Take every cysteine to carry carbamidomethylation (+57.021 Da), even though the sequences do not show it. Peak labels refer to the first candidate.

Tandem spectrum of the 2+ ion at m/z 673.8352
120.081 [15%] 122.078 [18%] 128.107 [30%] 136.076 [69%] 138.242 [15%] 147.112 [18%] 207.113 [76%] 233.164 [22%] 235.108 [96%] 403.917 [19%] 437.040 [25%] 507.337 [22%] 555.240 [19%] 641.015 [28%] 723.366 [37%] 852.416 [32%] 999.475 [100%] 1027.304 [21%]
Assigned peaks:
- y1, 147.112
- y6, 723.366
- y7, 852.416
- y8, 999.475
- b2, 235.108
- a2, 207.113
- imm. F, 120.081
- imm. Y, 136.076
Assignment: AYIFEGENYLK
P(correct): 99%
Modified residues: none
Calculated monoisotopic mass: 1345.6554 Da
Error: +0.3 ppm
Precursor neutral mass: 1345.656 Da

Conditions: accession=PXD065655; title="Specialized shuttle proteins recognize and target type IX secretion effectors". Organism: Flavobacterium johnsoniae. The sample: strain: CJ1827 (streptomycin-resistant derivative of ATCC 17061); material: cell lysate; medium: Casitone Yeast Extract (CYE); extract: anti-GFP co-immunoprecipitation after DSSO cross-linking. Peptides were produced with trypsin as the protease. MS used: Q Exactive Plus. The software merged each recognised isotope cluster into one peak at charge 1.